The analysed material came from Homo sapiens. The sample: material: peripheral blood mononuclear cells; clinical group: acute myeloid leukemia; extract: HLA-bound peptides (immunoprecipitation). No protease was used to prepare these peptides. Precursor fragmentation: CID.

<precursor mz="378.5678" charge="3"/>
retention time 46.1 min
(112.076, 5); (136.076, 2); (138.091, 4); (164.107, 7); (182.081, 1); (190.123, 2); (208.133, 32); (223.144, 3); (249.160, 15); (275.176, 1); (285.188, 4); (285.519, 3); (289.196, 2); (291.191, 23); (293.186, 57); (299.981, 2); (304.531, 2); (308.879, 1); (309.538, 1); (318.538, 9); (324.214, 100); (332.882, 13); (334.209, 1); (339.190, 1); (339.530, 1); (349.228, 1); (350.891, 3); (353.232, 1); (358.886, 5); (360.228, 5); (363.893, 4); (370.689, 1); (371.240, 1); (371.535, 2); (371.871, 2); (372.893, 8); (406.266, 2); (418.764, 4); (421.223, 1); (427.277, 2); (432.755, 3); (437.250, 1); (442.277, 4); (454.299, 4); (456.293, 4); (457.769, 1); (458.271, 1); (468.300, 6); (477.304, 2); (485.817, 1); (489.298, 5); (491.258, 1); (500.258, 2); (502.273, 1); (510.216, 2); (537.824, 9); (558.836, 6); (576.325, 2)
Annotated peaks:
182.081  y1 +Y
437.250  y3 +RV
432.755  y7^2
489.298  y8^2 +I
371.240  b3 +RIT
442.277  b4 +A
349.228  b6^2 +VR
427.277  b7^2 +R
576.325  y4-NH3
353.232  b3-H2O
418.764  b7-NH3^2
468.300  b8-NH3^2
372.893  precursor-NH3^3
136.076  immonium Y
Peptide call: RITAVRRVY
Probability correct: 0.90
Mods: none
Chemical formula: C50H88N18O12
Precursor error: -1.2 ppm
Explained intensity: 11%
Cleavages seen: 7 of 8
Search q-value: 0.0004
Source protein: Cleavage stimulation factor subunit 3 (CSTF3, Q12996)
Position in protein: 164-172
Measured neutral mass: 1132.682 Da
Residues the ladder does not order: V5-R6